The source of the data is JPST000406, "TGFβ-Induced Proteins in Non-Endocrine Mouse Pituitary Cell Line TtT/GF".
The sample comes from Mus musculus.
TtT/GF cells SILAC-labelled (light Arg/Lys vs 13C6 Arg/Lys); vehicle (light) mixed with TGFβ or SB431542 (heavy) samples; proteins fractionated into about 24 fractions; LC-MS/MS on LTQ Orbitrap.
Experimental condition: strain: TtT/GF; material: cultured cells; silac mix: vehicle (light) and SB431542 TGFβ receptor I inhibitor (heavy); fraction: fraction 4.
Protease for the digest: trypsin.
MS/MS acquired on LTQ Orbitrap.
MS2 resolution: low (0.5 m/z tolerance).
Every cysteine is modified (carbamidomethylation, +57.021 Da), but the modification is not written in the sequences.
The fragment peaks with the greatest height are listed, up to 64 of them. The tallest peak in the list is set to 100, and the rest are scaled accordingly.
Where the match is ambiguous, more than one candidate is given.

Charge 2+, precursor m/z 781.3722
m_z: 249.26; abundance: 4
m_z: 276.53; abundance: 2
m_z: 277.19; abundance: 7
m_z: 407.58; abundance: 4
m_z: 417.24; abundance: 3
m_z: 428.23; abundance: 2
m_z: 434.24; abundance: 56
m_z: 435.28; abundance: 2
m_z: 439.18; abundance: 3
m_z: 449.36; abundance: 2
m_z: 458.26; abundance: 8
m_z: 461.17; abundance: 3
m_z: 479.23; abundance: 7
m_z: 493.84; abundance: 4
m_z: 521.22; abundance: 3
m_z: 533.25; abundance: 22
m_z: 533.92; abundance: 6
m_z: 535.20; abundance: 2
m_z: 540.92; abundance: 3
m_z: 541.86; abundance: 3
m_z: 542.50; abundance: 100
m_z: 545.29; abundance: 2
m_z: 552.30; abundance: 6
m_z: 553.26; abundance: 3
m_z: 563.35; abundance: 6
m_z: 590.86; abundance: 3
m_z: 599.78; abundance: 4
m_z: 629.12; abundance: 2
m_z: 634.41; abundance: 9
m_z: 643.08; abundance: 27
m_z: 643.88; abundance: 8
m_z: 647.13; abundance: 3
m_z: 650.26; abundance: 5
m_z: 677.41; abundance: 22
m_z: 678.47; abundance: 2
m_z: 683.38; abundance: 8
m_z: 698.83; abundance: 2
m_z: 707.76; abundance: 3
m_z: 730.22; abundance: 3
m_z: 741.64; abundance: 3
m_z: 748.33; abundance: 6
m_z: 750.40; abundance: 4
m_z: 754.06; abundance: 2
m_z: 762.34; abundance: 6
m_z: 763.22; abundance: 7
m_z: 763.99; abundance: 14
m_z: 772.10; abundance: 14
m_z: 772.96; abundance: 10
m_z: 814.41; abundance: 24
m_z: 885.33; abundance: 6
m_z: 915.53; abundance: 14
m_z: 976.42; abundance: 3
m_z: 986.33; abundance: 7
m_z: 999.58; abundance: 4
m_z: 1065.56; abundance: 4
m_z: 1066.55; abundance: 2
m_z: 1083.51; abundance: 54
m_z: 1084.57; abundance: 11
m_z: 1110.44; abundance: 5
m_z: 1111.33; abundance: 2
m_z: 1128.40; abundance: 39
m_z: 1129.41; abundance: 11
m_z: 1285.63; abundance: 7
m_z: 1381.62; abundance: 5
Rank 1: FESDPATHNEPGVR[Label:13C(6)], confident
Formula: C60[13C]6H98N20O24; Calculated mass: 1560.7264 Da; Source protein: Septin-11 (Septin11, Q8C1B7); Observed mass: 1560.730 Da; Residues the ladder does not order: F1-E2, P11-V13
Ion assignments:
m_z: 249.26; abundance: 4; annotation: a2
m_z: 276.53; abundance: 2; annotation: ?
m_z: 277.19; abundance: 7; annotation: b2
m_z: 407.58; abundance: 4; annotation: ?
m_z: 417.24; abundance: 3; annotation: y4-NH3
m_z: 428.23; abundance: 2; annotation: ?
m_z: 434.24; abundance: 56; annotation: y4
m_z: 435.28; abundance: 2; annotation: y4 13C
m_z: 439.18; abundance: 3; annotation: ?
m_z: 449.36; abundance: 2; annotation: ?
m_z: 458.26; abundance: 8; annotation: y8 2+
m_z: 461.17; abundance: 3; annotation: b4-H2O
m_z: 479.23; abundance: 7; annotation: b4
m_z: 493.84; abundance: 4; annotation: y9 2+
m_z: 521.22; abundance: 3; annotation: ?
m_z: 533.25; abundance: 22; annotation: y10-H2O 2+
m_z: 533.92; abundance: 6; annotation: ?
m_z: 535.20; abundance: 2; annotation: ?
m_z: 540.92; abundance: 3; annotation: ?
m_z: 541.86; abundance: 3; annotation: ?
m_z: 542.50; abundance: 100; annotation: y10 2+
m_z: 545.29; abundance: 2; annotation: y5-H2O
m_z: 552.30; abundance: 6; annotation: ?
m_z: 553.26; abundance: 3; annotation: ?
m_z: 563.35; abundance: 6; annotation: y5
m_z: 590.86; abundance: 3; annotation: ?
m_z: 599.78; abundance: 4; annotation: y11 2+
m_z: 629.12; abundance: 2; annotation: ?
m_z: 634.41; abundance: 9; annotation: y12-H2O 2+
m_z: 643.08; abundance: 27; annotation: y12 2+
m_z: 643.88; abundance: 8; annotation: ?
m_z: 647.13; abundance: 3; annotation: b6
m_z: 650.26; abundance: 5; annotation: ?
m_z: 677.41; abundance: 22; annotation: y6
m_z: 678.47; abundance: 2; annotation: y6 13C
m_z: 683.38; abundance: 8; annotation: ?
m_z: 698.83; abundance: 2; annotation: ?
m_z: 707.76; abundance: 3; annotation: ?
m_z: 730.22; abundance: 3; annotation: b7-H2O
m_z: 741.64; abundance: 3; annotation: ?
m_z: 748.33; abundance: 6; annotation: b7
m_z: 750.40; abundance: 4; annotation: ?
m_z: 754.06; abundance: 2; annotation: ?
m_z: 762.34; abundance: 6; annotation: ?
m_z: 763.22; abundance: 7; annotation: ?
m_z: 763.99; abundance: 14; annotation: ?
m_z: 772.10; abundance: 14; annotation: p-H2O 2+
m_z: 772.96; abundance: 10; annotation: ?
m_z: 814.41; abundance: 24; annotation: y7
m_z: 885.33; abundance: 6; annotation: b8
m_z: 915.53; abundance: 14; annotation: y8
m_z: 976.42; abundance: 3; annotation: ?
m_z: 986.33; abundance: 7; annotation: ?
m_z: 999.58; abundance: 4; annotation: ?
m_z: 1065.56; abundance: 4; annotation: y10-H2O
m_z: 1066.55; abundance: 2; annotation: ?
m_z: 1083.51; abundance: 54; annotation: y10
m_z: 1084.57; abundance: 11; annotation: y10 13C
m_z: 1110.44; abundance: 5; annotation: b10-H2O
m_z: 1111.33; abundance: 2; annotation: ?
m_z: 1128.40; abundance: 39; annotation: b10
m_z: 1129.41; abundance: 11; annotation: b10 13C
m_z: 1285.63; abundance: 7; annotation: y12
m_z: 1381.62; abundance: 5; annotation: b13